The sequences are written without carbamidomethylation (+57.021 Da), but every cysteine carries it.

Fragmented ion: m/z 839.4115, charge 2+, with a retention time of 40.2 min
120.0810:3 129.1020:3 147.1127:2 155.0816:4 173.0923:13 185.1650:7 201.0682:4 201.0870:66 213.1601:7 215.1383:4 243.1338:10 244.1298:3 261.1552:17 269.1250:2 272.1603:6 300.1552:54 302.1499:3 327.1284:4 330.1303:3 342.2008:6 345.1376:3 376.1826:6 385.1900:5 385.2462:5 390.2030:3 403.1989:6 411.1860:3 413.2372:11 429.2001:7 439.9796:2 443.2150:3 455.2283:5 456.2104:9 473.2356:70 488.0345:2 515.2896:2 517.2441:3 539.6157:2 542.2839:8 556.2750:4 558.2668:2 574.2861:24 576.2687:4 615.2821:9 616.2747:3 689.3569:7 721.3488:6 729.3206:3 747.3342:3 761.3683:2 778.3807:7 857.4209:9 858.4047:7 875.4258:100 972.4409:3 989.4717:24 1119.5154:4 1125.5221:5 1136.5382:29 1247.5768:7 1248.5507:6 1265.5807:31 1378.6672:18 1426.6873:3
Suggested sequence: AEVIEFNPGFTPDNK
Match confidence: firm
Modified residues: none; Elemental formula: C76H112N18O25; Intensity explained: 91%; Backbone bonds with an ion: 13 of 14; Protein match: Electron transfer flavoprotein FAD-binding domain protein (etfA, B0M9M9); Location: 191-205; Species: Anaerostipes caccae
Explained peaks: 120.0810 imm(F); 129.1020 y1-H2O; 147.1127 y1; 155.0816 internal PG; 173.0923 a2; 185.1650 internal VI-CO; 201.0870 b2; 213.1601 internal VI; 215.1383 internal IE-CO; 243.1338 internal IE; 244.1298 y2-NH3; 261.1552 y2; 269.1250 internal NPG; 272.1603 a3; 300.1552 b3; 302.1499 internal PGF; 327.1284 internal PDN; 342.2008 internal EVI; 376.1826 y3; 385.2462 a4; 390.2030 internal IEF; 403.1989 internal PGFT; 413.2372 b4; 455.2283 y4-H2O; 456.2104 y4-NH3; 473.2356 y4; 542.2839 b5; 556.2750 y5-H2O; 574.2861 y5; 615.2821 internal PGFTPD; 689.3569 b6; 721.3488 y6; 778.3807 y7; 857.4209 y8-H2O; 858.4047 y8-NH3; 875.4258 y8; 972.4409 y9-NH3; 989.4717 y9; 1119.5154 y10-NH3; 1136.5382 y10; 1247.5768 y11-H2O; 1248.5507 y11-NH3; 1265.5807 y11; 1378.6672 y12

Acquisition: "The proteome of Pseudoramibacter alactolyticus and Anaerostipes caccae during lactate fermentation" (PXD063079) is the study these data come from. Organisms in this study: Anaerostipes caccae and Pseudoramibacter alactolyticus. Proteolytic enzyme: trypsin. Acquisition: HCD on Q Exactive.